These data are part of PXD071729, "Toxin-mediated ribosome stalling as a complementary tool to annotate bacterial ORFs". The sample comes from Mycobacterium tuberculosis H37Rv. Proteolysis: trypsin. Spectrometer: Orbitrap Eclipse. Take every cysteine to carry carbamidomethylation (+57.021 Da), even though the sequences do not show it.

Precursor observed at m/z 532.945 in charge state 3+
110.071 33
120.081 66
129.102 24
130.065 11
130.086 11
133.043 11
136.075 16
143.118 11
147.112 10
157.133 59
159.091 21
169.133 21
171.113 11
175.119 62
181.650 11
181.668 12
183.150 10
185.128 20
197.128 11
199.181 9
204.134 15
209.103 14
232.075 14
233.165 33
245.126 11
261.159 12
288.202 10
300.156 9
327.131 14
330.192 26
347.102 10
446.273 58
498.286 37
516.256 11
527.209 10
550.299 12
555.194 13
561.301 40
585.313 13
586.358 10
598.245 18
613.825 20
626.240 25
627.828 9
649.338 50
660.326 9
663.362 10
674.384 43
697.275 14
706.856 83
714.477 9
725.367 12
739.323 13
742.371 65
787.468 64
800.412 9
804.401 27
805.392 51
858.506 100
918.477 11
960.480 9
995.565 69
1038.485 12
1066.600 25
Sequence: LADACAHALLDAISR
Reliability: 99%
Formula: C67H113N21O22S; Intensity explained: 58%; Bond coverage: 12 of 14; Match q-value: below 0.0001; Protein's organism: Mycobacterium tuberculosis; Stretches of unproven order: A12-S14
Fragment ions: H immonium (110.071) | C(cam) immonium (133.043) | a2 (157.133) | y1 (175.119) | b2 (185.128) | int(AH) (209.103) | int(AC) (232.075) | y2-NH3 (245.126) | b3 (300.156) | int(DAC) (347.102) | y4 (446.273) | y9^2 (498.286) | y5 (561.301) | y11^2 (613.825) | y12^2 (649.338) | y6 (674.384) | y13^2 (706.856) | b7 (739.323) | y14^2 (742.371) | y7 (787.468) | y8 (858.506) | y9 (995.565) | y10 (1066.600)